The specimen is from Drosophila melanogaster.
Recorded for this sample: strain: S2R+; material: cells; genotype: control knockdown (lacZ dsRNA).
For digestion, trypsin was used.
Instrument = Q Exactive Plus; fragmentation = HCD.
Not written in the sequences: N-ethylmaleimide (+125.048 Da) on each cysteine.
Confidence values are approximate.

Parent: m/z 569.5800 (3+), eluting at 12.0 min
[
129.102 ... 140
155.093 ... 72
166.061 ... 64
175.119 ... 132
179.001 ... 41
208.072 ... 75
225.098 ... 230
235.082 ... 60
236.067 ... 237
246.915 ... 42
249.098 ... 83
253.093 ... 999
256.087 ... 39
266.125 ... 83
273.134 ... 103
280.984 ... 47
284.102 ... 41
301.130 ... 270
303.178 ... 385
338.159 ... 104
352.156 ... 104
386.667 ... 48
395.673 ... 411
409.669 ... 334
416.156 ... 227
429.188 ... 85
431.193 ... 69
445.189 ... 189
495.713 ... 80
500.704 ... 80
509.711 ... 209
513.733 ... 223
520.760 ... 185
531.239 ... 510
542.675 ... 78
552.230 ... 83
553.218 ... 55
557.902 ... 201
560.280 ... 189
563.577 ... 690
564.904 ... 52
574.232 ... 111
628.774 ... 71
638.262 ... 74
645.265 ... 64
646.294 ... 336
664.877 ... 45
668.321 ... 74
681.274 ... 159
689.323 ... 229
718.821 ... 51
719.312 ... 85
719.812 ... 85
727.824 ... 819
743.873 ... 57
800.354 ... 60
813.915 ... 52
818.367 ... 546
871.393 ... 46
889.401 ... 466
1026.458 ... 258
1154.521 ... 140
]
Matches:
* DHYHQHAEEQEQR - 0.99
Mods: none | Precursor mass error: -0.7 ppm | Explained intensity: 76% | Backbone bonds with an ion: 12 of 12 | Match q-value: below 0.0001 | Protein's organism: Drosophila melanogaster
Matched peaks:
[
129.102 ... 140 (none)
155.093 ... 72 (none)
166.061 ... 64 (none)
175.119 ... 132 (y1)
179.001 ... 41 (none)
208.072 ... 75 (none)
225.098 ... 230 (a2)
235.082 ... 60 (b2-H2O)
236.067 ... 237 (none)
246.915 ... 42 (none)
249.098 ... 83 (none)
253.093 ... 999 (b2)
256.087 ... 39 (none)
266.125 ... 83 (internal HQ)
273.134 ... 103 (internal HY-CO)
280.984 ... 47 (none)
284.102 ... 41 (none)
301.130 ... 270 (internal HY)
303.178 ... 385 (y2)
338.159 ... 104 (none)
352.156 ... 104 (none)
386.667 ... 48 (none)
395.673 ... 411 (none)
409.669 ... 334 (b6²⁺)
416.156 ... 227 (b3)
429.188 ... 85 (internal YHQ)
431.193 ... 69 (none)
445.189 ... 189 (b7²⁺)
495.713 ... 80 (none)
500.704 ... 80 (b8-H2O²⁺)
509.711 ... 209 (b8²⁺)
513.733 ... 223 (y8²⁺)
520.760 ... 185 (none)
531.239 ... 510 (y12³⁺)
542.675 ... 78 (none)
552.230 ... 83 (none)
553.218 ... 55 (b4)
557.902 ... 201 (none)
560.280 ... 189 (y4)
563.577 ... 690 (prec-H2O³⁺)
564.904 ... 52 (none)
574.232 ... 111 (b9²⁺)
628.774 ... 71 (none)
638.262 ... 74 (b10²⁺)
645.265 ... 64 (none)
646.294 ... 336 (y10²⁺)
664.877 ... 45 (none)
668.321 ... 74 (none)
681.274 ... 159 (b5)
689.323 ... 229 (y5)
718.821 ... 51 (y11-H2O²⁺)
719.312 ... 85 (y11-NH3²⁺)
719.812 ... 85 (y11-NH3²⁺ isotope)
727.824 ... 819 (y11²⁺)
743.873 ... 57 (none)
800.354 ... 60 (y6-H2O)
813.915 ... 52 (none)
818.367 ... 546 (y6)
871.393 ... 46 (y7-H2O)
889.401 ... 466 (y7)
1026.458 ... 258 (y8)
1154.521 ... 140 (y9)
]